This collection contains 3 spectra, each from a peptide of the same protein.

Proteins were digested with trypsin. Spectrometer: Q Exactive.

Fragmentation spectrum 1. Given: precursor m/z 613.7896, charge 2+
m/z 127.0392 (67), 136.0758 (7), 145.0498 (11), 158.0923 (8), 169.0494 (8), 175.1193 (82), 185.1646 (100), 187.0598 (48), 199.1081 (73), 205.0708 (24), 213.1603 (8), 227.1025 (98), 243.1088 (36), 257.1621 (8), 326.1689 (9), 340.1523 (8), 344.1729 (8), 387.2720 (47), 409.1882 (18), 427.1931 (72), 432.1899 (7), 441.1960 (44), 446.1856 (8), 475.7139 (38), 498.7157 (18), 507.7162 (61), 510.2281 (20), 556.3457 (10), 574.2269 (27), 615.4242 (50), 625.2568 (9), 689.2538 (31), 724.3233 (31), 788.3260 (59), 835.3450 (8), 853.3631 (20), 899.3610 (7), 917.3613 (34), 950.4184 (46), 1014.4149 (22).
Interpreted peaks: y2 (243.1088), y4 (427.1931), y5 (574.2269), y6 (689.2538), y7 (788.3260), y8 (917.3613), y9 (1014.4149), y9++ (507.7162), b2 (213.1603), y4-H2O (409.1882), y5-CH4SO (510.2281), y6-CH4SO (625.2568), y7-CH4SO (724.3233), y8-CH4SO (853.3631), y8-H2O (899.3610), y9-CH4SO (950.4184), y9-CH4SO++ (475.7139), y9-H2O++ (498.7157), a2 (185.1646), internal PEV (326.1689), internal PEVD (441.1960)
Peptide candidates:
- VIPEVDM(+15.99)PSHS 0.99

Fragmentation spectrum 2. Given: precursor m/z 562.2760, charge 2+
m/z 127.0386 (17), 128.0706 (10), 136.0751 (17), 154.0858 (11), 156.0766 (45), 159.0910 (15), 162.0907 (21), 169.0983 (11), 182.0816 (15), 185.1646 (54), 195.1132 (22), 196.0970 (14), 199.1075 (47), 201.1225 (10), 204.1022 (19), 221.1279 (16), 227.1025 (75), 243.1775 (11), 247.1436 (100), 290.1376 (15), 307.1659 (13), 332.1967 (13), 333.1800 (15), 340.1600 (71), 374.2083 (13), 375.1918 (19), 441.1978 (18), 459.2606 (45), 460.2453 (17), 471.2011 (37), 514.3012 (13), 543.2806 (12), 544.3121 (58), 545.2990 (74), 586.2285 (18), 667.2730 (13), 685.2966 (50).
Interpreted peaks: y1 (156.0766), y3 (340.1600), y4 (471.2011), y5 (586.2285), y6 (685.2966), a2 (185.1646), internal PEVD (441.1978)
Peptide candidates:
- VIPEVDMPSH 0.99

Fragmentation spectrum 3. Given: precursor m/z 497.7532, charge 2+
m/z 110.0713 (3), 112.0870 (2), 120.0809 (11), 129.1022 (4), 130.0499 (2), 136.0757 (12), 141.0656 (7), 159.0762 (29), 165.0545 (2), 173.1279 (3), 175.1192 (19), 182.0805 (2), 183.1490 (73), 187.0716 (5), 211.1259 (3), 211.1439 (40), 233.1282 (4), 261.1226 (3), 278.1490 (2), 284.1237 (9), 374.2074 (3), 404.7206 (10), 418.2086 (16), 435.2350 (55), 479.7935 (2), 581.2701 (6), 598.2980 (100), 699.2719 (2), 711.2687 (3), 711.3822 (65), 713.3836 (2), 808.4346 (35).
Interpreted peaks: y1 (175.1192), y3 (435.2350), y4 (598.2980), y5 (711.3822), y6 (808.4346), y6++ (404.7206), b2 (187.0716), b3 (284.1237), y3-NH3 (418.2086), y4-NH3 (581.2701), a2 (159.0762), internal PL-CO (183.1490), internal PL (211.1439), internal YP-CO (233.1282), internal YP (261.1226), internal PLY (374.2074), R-NH3 immonium (112.0870), Y immonium (136.0757)
Peptide candidates:
- DAPLYPYR 0.99

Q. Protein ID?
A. Beta-hexosaminidase (AFUA_8G05020, Q4WCB5, Aspergillus fumigatus).

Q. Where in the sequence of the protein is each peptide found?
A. DAPLYPYR (178-185), VIPEVDMPSH (266-275), VIPEVDMPSHS (266-276).

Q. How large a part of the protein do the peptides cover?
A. 3% of the protein: 19 of 600 residues.